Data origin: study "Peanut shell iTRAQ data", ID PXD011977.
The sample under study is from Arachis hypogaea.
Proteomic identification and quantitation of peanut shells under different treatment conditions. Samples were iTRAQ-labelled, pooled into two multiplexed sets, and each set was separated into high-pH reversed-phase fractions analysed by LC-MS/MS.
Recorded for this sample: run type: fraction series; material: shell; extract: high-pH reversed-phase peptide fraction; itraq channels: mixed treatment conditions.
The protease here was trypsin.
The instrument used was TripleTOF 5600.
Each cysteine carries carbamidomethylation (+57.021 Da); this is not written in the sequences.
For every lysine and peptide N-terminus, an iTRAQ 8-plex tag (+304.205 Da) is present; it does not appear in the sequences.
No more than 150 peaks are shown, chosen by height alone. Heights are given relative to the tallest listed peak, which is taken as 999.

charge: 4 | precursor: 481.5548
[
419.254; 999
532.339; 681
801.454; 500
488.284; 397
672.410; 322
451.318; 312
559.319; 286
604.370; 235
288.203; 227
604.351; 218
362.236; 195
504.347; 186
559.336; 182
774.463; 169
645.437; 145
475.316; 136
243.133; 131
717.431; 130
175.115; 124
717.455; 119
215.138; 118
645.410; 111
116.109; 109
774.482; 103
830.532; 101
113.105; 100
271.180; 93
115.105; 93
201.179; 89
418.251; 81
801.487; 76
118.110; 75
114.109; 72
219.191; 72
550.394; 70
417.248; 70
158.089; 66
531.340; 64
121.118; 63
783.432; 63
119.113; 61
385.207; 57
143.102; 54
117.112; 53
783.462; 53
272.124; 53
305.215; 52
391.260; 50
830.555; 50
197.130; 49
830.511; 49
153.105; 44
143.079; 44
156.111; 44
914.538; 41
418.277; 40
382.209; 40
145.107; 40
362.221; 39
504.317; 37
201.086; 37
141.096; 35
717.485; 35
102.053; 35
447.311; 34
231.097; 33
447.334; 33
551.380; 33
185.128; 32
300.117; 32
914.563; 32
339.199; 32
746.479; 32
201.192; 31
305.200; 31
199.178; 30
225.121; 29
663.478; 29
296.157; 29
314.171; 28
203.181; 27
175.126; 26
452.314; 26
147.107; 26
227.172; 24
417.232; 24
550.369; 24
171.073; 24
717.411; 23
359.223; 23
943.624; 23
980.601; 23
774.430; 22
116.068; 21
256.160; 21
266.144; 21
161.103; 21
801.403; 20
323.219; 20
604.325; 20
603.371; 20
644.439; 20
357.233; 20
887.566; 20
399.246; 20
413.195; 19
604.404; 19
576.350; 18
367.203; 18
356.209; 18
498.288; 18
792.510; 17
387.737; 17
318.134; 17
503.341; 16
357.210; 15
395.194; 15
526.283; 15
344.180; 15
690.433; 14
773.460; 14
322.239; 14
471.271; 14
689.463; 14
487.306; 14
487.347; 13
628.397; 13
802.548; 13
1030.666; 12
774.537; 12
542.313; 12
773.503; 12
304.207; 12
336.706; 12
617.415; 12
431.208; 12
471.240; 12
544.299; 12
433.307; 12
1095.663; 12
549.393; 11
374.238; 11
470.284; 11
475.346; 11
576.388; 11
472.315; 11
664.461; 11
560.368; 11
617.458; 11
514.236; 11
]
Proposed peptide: GIELILSTEIVK
Reliability: 90%
Chemical formula: C74[13C]14H155N19[15N]2O25 | Explained intensity: 19% | Bond coverage: 11 of 11 | Neutral mass: 1922.190 Da | Order not shown by the fragments: none
Peak identities: 113.105 (reporter), 114.109 (reporter), 115.105 (reporter), 116.109 (reporter), 117.112 (reporter), 118.110 (reporter), 119.113 (reporter), 121.118 (reporter), 305.215 (tag ion), 362.236 (b1+), 433.307 (y1-H2O+), 447.334 (a2+), 451.318 (y1+), 475.316 (b2+), 550.394 (y2+), 604.351 (b3+), 663.478 (y3+), 717.455 (b4+), 792.510 (y4+), 830.532 (b5+), 943.624 (b6+), 980.601 (y6+), 1030.666 (b7+)